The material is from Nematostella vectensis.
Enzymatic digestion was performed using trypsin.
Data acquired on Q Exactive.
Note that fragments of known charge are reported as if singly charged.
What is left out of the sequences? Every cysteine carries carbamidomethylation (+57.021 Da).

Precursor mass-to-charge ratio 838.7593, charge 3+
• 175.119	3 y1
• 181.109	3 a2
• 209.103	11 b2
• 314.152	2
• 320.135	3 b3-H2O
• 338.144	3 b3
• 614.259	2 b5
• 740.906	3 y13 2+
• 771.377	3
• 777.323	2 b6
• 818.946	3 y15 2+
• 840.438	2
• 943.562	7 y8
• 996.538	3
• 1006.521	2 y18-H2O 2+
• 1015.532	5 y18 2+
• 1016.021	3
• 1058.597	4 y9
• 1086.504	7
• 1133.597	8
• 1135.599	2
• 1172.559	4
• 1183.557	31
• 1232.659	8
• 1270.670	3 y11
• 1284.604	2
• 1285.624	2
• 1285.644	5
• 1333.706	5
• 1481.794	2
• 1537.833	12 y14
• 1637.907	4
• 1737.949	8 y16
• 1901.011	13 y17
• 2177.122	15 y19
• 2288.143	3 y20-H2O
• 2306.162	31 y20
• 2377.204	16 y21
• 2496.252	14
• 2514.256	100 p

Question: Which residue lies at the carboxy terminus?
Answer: The residue is arginine (R).

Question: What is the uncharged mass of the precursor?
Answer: It comes to 2513.256 Da, via (m/z − 1.00728) × 3.

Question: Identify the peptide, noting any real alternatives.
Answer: HAEFEYTVGPIPDDLGREVITR
Estimated confidence: firm
Other possibilities: -

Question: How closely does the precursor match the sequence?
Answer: That is an error of +0.4 ppm, since the calculated m/z is 838.7590.